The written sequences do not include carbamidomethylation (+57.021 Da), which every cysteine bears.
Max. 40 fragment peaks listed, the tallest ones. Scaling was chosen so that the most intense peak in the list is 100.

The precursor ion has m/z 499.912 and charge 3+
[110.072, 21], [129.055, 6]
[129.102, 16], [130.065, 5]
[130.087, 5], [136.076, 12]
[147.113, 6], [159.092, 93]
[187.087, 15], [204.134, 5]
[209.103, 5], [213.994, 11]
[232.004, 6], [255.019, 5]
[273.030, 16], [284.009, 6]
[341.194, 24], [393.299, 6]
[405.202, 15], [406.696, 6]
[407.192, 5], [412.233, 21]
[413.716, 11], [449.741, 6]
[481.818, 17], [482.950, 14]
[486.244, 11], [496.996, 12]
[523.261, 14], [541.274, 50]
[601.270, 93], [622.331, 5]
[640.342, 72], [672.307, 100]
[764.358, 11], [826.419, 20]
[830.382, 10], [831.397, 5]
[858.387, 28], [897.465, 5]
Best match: RASNGDAWVEAHGK - very high
PTMs: none
Molecular formula: C63H96N22O21
Calculated monoisotopic mass: 1496.7120 Da
Backbone bonds with an ion: 9 of 13
From protein: Stress-70 protein, mitochondrial (HSPA9, P38646)
Protein positions: 146-159
Measured neutral mass: 1496.714 Da
Peaks accounted for:
- 110.07: immonium H
- 129.10: y1-H2O
- 130.09: y1-NH3
- 147.11: y1
- 159.09: immonium W
- 204.13: y2
- 209.10: internal AH
- 341.19: y3
- 405.20: y7-NH3 2+
- 412.23: y4
- 413.72: y7 2+
- 486.24: b5
- 523.26: y5-H2O
- 541.27: y5
- 601.27: b6
- 622.33: y6-H2O
- 640.34: y6
- 672.31: b7
- 826.42: y7
- 858.39: b8
- 897.47: y8

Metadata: Origin (species): Homo sapiens. Fragmented by HCD.